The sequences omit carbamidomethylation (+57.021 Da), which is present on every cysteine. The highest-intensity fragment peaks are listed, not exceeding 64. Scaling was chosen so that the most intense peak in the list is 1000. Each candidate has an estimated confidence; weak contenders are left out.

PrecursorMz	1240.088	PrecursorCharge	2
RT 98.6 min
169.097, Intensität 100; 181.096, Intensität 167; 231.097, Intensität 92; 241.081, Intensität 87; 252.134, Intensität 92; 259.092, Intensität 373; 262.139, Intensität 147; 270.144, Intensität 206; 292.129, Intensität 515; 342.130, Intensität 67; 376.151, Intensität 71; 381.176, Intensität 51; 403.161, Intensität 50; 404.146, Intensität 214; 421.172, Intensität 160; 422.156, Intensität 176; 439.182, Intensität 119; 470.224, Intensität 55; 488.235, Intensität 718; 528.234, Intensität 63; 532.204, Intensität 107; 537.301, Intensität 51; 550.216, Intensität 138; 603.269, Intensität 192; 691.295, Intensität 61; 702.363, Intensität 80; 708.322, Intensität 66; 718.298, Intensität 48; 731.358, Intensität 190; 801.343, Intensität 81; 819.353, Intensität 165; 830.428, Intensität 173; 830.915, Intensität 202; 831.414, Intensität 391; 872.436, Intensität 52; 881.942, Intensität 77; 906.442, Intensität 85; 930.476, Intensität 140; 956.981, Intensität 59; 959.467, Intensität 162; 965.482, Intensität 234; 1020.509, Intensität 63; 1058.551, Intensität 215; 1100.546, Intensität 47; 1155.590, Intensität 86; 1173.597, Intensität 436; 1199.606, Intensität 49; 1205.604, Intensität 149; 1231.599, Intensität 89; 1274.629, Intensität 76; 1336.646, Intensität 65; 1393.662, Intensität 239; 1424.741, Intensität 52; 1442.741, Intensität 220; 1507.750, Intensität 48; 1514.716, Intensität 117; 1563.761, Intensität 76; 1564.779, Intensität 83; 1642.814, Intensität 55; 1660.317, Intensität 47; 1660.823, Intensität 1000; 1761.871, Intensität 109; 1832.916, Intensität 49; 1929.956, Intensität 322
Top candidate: EEYQPATPGLGMFVEVKDPEDK - confident, 99%
Mods: none; Formula: C110H167N25O38S; Calculated mass: 2478.1625 Da; Cleavages seen: 16 of 21; Species: Homo sapiens; Neutral mass: 2478.161 Da; Order taken from the database: G9-L10, F13-V14, P19-E20, D21-K22
Ions assigned: {"int PA": 169.097, "a2": 231.097, "b2-H2O": 241.081, "int PAT-H2O": 252.134, "b2": 259.092, "y2": 262.139, "int PAT": 270.144, "int YQ": 292.129, "int DPE": 342.130, "int EYQ-H2O": 403.161, "b3-H2O": 404.146, "int EYQ": 421.172, "b3": 422.156, "y4-H2O": 470.224, "y4": 488.235, "b4-H2O": 532.204, "int PATPGL": 537.301, "b4": 550.216, "y5": 603.269, "b6": 718.298, "y6": 731.358, "b7-H2O": 801.343, "b7": 819.353, "y7": 830.428, "y15^2": 830.915, "y15^2+i": 831.414, "y16-H2O^2": 872.436, "y18-NH3^2": 956.981, "y8": 959.467, "y18^2": 965.482, "y19-H2O^2": 1020.509, "y10": 1205.604, "y11": 1336.646, "y12": 1393.662, "y14": 1563.761, "y15-H2O": 1642.814, "y15": 1660.823, "y16": 1761.871, "y17": 1832.916, "y18": 1929.956}

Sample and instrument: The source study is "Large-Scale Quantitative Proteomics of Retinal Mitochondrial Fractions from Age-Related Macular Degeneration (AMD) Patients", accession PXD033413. In terms of species, the sample is from Homo sapiens. Protein digestion was performed with trypsin. Instrument of acquisition: Orbitrap Fusion Lumos.